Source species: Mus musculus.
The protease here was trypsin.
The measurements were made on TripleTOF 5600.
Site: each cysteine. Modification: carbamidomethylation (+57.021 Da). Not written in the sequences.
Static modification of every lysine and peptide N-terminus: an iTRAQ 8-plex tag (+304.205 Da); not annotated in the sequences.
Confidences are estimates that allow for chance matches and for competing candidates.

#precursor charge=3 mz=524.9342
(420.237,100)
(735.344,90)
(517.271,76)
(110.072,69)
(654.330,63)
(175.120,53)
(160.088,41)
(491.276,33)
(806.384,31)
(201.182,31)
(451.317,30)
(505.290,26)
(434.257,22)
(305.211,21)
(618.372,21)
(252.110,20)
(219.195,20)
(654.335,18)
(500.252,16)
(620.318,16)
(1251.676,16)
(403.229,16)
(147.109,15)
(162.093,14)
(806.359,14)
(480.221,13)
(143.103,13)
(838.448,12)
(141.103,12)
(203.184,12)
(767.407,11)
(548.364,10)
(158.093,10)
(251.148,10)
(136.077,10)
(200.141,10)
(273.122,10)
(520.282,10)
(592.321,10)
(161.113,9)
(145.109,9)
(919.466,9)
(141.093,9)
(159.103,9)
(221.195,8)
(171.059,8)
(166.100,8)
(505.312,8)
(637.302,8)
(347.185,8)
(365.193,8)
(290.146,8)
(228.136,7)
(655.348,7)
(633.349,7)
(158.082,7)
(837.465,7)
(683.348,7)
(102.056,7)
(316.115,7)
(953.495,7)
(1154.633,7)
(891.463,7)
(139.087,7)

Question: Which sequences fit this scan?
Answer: DAEDALHNLDR [0.99]

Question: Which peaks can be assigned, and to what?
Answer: 175.120 [y1 +R]; 290.146 [y2 +D]; 403.229 [y3 +L]; 517.271 [y4 +N]; 654.330 [y5 +H]; 767.407 [y6 +L]; 838.448 [y7 +A]; 420.237 [b1 +D]; 491.276 [b2 +A]; 620.318 [b3 +E]; 735.344 [b4 +D]; 806.384 [b5 +A]; 919.466 [b6 +L]; 158.093 [y1-17]; 273.122 [y2-17]; 500.252 [y4-17]; 637.302 [y5-17]; 592.321 [a3]; 200.141 [internal NL-28]; 228.136 [internal NL]; 251.148 [internal LH]; 252.110 [internal HN]; 316.115 [internal AED]; 365.193 [internal LHN]; 480.221 [internal HNLD]; 102.056 [immonium E]; 110.072 [immonium H]; 305.211 [intact tag]